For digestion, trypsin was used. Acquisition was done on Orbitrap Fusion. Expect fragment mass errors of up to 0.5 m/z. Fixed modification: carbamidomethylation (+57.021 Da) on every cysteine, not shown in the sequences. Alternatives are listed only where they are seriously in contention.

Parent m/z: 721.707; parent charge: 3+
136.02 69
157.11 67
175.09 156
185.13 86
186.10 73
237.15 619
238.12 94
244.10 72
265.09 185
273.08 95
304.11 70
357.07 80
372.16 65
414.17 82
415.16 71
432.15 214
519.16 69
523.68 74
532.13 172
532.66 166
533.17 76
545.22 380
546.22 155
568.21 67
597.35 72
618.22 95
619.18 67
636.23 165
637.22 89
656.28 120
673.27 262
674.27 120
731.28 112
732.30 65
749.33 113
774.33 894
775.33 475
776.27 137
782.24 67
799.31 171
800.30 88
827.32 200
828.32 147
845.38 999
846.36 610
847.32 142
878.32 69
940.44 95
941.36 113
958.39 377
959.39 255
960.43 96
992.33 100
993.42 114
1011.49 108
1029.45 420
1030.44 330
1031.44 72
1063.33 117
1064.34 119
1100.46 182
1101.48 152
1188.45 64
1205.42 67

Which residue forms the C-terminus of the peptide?
Arginine, written R.

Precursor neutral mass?
(m/z − 1.00728) × 3 = 2162.099 Da.

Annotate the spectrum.
175.09 y1 +R; 304.11 y2 +E; 432.15 y3 +Q; 545.22 y4 +L; 273.08 y4 2+; 673.27 y5 +Q; 774.33 y6 +T; 845.38 y7 +A; 958.39 y8 +L; 1029.45 y9 +A; 1100.46 y10 +A; 265.09 b2 +TY; 636.23 b6; 749.33 b7 +I; 878.32 b8 +E; 992.33 b9 +N; 1063.33 b10 +A; 532.13 b10 2+; 568.21 b11 2+ +A; 1205.42 b12 +A; 157.11 y1-H2O; 414.17 y3-H2O; 656.28 y5-NH3; 827.32 y7-H2O; 940.44 y8-H2O; 1011.49 y9-H2O; 519.16 b5-H2O; 618.22 b6-H2O; 731.28 b7-H2O; 1188.45 b12-NH3; 237.15 a2; 136.02 immonium Y; 546.22 y4 13C; 637.22 b6 13C; 674.27 y5 13C; 775.33 y6 13C; 846.36 y7 13C; 959.39 y8 13C; 1030.44 y9 13C; 1101.48 y10 13C

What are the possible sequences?
TYSGQVIENAAALATQLQER
Assignment confidence: 99%

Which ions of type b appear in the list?
b2, b6, b7, b8, b9, b10, b11 and b12.

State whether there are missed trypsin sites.
No missed sites.

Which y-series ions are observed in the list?
y1, y2, y3, y4, y5, y6, y7, y8, y9 and y10.